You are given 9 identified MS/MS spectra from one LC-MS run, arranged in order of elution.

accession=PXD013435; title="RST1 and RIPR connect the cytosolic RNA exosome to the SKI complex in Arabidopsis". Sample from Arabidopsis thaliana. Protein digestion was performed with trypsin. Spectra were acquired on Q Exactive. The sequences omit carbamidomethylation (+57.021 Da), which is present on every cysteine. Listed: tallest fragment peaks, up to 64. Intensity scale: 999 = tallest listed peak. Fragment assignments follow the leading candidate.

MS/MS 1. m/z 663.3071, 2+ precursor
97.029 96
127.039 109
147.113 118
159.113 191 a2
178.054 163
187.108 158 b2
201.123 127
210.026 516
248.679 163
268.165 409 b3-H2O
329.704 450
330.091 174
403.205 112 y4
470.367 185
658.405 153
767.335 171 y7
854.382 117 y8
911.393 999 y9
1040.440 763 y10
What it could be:
* VSVEGSNSYGNGR 99%
Intensity explained: 56%
Backbone bonds with an ion: 6 of 12
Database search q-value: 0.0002

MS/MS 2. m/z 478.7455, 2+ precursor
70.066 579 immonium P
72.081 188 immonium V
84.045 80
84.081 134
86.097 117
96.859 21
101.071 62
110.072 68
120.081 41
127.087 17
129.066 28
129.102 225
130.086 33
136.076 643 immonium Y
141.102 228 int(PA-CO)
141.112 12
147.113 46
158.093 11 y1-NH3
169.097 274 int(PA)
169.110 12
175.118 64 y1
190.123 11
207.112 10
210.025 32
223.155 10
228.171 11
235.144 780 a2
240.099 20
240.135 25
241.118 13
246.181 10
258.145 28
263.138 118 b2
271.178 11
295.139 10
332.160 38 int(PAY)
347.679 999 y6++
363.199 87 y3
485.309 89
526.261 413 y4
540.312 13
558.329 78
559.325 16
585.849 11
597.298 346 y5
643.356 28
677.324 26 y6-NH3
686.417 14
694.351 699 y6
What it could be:
* YVPAYSTR 99%
Intensity explained: 80%
Backbone bonds with an ion: 5 of 7
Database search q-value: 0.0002

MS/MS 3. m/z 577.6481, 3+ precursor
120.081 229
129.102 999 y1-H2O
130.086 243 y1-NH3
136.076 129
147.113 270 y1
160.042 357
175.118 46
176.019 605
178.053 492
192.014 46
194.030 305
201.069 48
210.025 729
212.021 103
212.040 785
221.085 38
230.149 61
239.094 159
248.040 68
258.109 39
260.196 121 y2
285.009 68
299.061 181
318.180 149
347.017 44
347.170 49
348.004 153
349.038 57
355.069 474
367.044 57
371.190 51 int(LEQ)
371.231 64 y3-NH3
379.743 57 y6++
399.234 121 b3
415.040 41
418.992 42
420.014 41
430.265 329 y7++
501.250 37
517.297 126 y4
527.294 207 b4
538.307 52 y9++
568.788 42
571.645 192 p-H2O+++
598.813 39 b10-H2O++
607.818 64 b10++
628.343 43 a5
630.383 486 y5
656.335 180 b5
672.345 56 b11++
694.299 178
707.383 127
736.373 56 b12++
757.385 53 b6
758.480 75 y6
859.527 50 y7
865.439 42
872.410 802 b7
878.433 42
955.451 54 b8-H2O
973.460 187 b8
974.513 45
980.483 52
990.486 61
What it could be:
* RLEQETDTKIEQLK 99%
Intensity explained: 44%
Backbone bonds with an ion: 11 of 13
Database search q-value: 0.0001

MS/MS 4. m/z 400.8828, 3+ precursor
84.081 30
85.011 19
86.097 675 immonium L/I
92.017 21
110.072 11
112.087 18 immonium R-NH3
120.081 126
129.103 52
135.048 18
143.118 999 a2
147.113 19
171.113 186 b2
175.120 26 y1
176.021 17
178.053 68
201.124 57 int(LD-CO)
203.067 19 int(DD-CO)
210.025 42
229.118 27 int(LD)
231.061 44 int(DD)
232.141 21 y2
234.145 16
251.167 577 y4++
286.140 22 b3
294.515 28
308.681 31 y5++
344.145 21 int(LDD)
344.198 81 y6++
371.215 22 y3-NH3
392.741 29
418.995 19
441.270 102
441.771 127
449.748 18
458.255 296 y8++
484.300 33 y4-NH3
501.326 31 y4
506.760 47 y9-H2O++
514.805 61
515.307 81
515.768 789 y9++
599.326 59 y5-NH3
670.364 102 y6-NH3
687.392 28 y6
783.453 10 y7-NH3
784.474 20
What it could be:
* GLDDIADIRGR 99%
Intensity explained: 82%
Backbone bonds with an ion: 7 of 10
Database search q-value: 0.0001

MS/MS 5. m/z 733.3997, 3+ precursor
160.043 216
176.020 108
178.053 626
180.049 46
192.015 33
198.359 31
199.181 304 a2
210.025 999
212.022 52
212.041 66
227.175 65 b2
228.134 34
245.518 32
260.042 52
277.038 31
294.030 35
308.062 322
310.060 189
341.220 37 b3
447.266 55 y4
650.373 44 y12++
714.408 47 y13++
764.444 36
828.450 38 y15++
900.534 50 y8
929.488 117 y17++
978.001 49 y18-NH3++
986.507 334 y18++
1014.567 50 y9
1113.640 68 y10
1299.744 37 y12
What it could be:
* IINSDEVQSVVNPIKDGSKR 90%
Intensity explained: 31%
Backbone bonds with an ion: 9 of 19
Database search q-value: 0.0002

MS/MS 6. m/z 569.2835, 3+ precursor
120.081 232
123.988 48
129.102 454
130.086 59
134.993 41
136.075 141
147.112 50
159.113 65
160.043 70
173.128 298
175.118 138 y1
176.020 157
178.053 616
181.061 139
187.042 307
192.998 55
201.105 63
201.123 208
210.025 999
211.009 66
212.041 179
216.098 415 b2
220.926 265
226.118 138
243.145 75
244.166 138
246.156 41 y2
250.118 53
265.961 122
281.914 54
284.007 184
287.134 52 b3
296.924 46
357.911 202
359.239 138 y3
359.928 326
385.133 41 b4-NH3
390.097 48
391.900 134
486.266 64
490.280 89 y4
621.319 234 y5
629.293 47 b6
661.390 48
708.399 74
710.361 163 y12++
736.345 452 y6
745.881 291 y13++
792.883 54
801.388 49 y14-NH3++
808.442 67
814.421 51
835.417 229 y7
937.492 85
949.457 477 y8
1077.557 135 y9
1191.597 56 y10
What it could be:
* SQADINKNVDMMLAR 99%
Intensity explained: 32%
Backbone bonds with an ion: 12 of 14
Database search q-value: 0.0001

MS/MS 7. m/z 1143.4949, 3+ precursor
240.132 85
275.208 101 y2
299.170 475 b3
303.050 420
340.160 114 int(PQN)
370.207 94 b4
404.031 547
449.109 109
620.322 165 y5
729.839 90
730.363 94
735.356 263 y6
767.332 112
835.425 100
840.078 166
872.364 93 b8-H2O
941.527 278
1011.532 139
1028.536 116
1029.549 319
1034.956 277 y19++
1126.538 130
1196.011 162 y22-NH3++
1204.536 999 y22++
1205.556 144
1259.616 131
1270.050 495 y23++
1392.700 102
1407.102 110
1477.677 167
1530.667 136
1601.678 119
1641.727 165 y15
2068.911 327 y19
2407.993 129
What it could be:
* NIAACSSWMPQNPTNDGSETSSCVVDESEKK 90%
Intensity explained: 50%
Backbone bonds with an ion: 9 of 30
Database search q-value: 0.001

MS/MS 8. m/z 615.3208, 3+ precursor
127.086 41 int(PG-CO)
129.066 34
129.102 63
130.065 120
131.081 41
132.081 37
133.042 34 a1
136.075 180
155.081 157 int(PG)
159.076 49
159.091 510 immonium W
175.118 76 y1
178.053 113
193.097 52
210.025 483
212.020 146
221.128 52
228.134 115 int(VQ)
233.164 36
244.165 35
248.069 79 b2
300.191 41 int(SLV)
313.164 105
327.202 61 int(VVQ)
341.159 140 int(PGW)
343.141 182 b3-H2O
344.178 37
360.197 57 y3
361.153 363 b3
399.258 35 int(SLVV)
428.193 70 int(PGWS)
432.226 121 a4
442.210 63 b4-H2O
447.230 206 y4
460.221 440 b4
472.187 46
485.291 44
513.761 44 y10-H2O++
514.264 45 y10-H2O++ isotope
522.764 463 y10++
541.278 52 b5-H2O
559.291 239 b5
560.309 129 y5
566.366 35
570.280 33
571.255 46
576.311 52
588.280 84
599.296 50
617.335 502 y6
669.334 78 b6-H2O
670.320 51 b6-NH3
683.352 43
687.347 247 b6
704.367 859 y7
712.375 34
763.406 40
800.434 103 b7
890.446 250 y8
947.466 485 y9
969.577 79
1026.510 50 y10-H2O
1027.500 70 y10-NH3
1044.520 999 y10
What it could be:
* CSLVVQIPGWSGLSNAR 99%
Intensity explained: 77%
Backbone bonds with an ion: 14 of 16
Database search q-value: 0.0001

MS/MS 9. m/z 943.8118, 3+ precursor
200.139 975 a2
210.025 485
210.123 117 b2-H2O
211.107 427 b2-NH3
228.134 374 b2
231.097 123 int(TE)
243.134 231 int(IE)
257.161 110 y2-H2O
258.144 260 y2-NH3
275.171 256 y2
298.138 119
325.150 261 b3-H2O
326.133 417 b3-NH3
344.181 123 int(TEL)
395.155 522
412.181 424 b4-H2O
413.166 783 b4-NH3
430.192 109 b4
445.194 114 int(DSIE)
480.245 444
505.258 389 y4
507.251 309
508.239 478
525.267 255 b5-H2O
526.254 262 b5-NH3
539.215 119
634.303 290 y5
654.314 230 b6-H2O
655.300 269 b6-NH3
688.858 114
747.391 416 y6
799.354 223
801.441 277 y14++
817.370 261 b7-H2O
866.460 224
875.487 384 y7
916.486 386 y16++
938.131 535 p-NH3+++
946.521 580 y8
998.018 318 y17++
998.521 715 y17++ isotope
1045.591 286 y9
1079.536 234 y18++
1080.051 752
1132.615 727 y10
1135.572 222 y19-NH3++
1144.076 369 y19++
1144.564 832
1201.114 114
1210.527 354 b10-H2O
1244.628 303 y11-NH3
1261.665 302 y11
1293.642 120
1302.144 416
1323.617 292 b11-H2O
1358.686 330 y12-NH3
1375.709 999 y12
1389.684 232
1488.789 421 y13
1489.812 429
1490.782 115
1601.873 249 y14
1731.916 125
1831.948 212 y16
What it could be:
* QVDSIEYYTELINESVAKLETEQK 90%
Intensity explained: 72%
Backbone bonds with an ion: 18 of 23
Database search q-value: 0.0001